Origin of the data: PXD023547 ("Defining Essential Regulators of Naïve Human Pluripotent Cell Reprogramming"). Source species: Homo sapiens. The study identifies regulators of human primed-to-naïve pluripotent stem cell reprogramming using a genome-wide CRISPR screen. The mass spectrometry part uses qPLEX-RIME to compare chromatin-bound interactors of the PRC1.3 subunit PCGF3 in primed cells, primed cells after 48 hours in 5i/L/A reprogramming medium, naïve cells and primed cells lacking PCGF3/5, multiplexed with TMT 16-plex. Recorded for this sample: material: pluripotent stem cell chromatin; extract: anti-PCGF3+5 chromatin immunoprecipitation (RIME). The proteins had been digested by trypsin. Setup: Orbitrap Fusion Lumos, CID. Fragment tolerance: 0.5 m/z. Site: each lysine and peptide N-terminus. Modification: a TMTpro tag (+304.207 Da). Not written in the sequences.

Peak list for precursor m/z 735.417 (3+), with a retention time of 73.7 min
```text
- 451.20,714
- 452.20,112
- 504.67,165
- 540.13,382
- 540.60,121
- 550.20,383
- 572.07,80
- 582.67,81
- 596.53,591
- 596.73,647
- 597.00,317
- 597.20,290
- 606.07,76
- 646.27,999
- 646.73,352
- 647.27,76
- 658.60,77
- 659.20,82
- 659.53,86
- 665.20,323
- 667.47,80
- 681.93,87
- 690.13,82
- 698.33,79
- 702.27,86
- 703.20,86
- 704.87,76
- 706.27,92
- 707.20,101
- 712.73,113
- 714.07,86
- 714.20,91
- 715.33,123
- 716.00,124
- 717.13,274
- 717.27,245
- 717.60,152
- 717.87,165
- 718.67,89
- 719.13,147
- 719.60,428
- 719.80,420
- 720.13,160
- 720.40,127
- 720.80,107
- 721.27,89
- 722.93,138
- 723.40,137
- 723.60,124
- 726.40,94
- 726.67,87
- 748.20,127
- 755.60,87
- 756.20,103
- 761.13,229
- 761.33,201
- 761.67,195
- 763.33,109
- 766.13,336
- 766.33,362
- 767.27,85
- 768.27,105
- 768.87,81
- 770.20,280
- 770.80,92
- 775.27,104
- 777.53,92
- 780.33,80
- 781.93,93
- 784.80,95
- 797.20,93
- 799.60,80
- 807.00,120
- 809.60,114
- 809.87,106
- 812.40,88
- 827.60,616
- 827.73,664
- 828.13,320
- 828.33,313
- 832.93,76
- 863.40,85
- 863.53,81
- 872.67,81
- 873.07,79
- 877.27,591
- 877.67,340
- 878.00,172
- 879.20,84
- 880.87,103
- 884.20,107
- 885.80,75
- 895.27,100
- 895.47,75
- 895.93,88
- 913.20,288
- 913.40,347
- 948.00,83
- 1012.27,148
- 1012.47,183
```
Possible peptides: {"GTHFNFAIVFTDVK": "99%"}
Mods: only the fixed ones
Formula: C92[13C]14H160N20[15N]4O26
Share of listed intensity explained: 33%
Bond coverage: 7 of 13
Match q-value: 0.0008
Protein: Histone deacetylase complex subunit SAP18 (SAP18, O00422)
Organism: Homo sapiens
Precursor neutral mass: 2203.229 Da
Order not shown by the fragments: G1-A7
Peak identities: y1 at 451.20, y1+i at 452.20, b7^2 at 540.13, y2 at 550.20, b8^2 at 596.73, b9^2 at 646.27, y3 at 665.20, b10^2 at 719.60, y4 at 766.33, y4+i at 767.27, b12^2 at 827.73, b13^2 at 877.27, y5-H2O at 895.47, y5 at 913.40, y6 at 1012.47